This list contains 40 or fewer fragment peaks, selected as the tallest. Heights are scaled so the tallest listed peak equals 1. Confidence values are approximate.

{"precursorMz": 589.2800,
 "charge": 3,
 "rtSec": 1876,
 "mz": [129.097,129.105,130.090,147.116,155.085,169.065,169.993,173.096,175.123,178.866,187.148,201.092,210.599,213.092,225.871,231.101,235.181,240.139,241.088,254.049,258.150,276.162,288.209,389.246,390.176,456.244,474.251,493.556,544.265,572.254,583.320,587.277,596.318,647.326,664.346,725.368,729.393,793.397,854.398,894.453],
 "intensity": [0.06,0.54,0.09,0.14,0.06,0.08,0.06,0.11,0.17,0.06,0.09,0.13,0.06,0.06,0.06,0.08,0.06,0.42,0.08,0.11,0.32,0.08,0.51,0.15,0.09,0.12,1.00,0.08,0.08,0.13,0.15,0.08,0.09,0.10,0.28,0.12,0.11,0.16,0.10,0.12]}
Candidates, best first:
  EGVEKAEETEQM[Oxidation]IEK (60%)
Observed mass: 1764.818 Da
Annotated peaks: [(389.25, "y3 +IEK"), (664.35, "y5 +QM[Oxidation]"), (854.40, "b8-H2O")]

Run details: Biological source: Homo sapiens. The digestion used trypsin. The fragments were produced by HCD.